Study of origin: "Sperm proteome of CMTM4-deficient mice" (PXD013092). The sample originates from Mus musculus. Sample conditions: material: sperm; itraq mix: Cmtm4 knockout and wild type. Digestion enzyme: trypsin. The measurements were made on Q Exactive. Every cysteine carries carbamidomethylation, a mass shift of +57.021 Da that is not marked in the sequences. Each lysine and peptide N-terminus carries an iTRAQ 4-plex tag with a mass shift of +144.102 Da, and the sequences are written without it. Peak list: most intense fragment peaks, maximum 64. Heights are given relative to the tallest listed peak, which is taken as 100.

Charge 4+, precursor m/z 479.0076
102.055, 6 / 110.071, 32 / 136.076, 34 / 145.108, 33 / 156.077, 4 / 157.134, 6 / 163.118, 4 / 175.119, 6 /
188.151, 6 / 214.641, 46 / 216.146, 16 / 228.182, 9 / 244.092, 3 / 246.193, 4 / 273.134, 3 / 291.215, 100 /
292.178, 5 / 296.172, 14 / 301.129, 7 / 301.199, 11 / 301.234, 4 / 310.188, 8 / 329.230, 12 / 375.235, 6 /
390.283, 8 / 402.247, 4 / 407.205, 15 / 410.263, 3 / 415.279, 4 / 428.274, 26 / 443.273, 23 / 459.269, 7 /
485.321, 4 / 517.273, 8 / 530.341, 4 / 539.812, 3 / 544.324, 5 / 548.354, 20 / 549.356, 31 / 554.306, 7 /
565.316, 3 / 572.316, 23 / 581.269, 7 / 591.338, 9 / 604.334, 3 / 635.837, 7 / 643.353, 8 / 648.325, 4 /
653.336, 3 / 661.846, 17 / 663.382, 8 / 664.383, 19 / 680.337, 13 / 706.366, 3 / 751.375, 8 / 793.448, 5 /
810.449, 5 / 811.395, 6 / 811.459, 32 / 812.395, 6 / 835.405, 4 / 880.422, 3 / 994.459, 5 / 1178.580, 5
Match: AINEAYKEDYHK
Probability: 99%
Lower-ranked matches: none found
Elemental formula: C78[13C]9H133N20[15N]3O25; Mass error: -2.2 ppm; Stretches of unproven order: none
Annotation: {"291.215": "y1", "428.274": "y2", "214.641": "y2++", "591.338": "y3", "296.172": "y3++", "706.366": "y4", "835.405": "y5", "554.306": "y6++", "635.837": "y7++", "216.146": "b1", "329.230": "b2", "443.273": "b3", "572.316": "b4", "643.353": "b5", "539.812": "b7++", "604.334": "b8++", "661.846": "b9++", "410.263": "y2-H2O", "653.336": "b9-NH3++", "188.151": "a1", "301.234": "a2", "415.279": "a3", "544.324": "a4", "244.092": "int(NE)", "273.134": "int(YH-CO)", "301.129": "int(YH)", "402.247": "int(KE)", "517.273": "int(KED)", "680.337": "int(YKED)", "102.055": "imm(E)", "110.071": "imm(H)", "136.076": "imm(Y)", "145.108": "cleaved tag"}